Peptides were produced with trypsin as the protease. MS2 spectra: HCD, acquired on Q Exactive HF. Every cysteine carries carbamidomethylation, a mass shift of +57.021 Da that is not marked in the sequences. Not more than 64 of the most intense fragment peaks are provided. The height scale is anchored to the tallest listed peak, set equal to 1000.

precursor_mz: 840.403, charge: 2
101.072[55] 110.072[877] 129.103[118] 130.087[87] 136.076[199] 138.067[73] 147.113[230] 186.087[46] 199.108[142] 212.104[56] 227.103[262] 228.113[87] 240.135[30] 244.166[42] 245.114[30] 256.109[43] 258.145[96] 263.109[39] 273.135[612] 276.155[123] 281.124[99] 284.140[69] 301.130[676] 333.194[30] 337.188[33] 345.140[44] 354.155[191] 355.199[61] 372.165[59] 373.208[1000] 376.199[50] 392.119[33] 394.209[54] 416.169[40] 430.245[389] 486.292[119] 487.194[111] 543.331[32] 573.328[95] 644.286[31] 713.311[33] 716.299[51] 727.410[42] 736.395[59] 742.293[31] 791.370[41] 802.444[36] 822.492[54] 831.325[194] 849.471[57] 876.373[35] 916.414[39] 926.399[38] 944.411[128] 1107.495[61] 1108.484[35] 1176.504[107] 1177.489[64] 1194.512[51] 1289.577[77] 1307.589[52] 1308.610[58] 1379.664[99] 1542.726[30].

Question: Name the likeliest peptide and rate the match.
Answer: HYADTQDLYSLPEK
Assignment confidence: very high, 99%

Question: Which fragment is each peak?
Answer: imm. Q 101.072 | imm. H 110.072 | y1-H2O 129.103 | y1-NH3 130.087 | imm. Y 136.076 | y1 147.113 | internal PE-CO 199.108 | internal PE 227.103 | y2-H2O 258.145 | a2 273.135 | y2 276.155 | b2 301.130 | internal DTQ 345.140 | b3-H2O 354.155 | y3-H2O 355.199 | b3 372.165 | y3 373.208 | b7²⁺ 416.169 | y4 486.292 | b4 487.194 | y5 573.328 | b6 716.299 | y6 736.395 | b7 831.325 | y7 849.471 | a8 916.414 | b8-H2O 926.399 | b8 944.411 | b10-H2O 1176.504 | b10-NH3 1177.489 | b10 1194.512 | b11-H2O 1289.577 | b11 1307.589 | y12 1379.664 | y13 1542.726

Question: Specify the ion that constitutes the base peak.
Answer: The peak at m/z 373.208 is assigned to y3, which represents the last 3 residues (PEK), charge 1+.

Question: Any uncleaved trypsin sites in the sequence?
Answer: The peptide contains none.

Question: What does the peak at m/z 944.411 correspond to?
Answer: The peak at m/z 944.411 is the ion b8, which here means the first 8 residues (HYADTQDL), charge 1+.

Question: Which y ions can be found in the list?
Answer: y1, y2, y3, y4, y5, y6, y7, y12 and y13.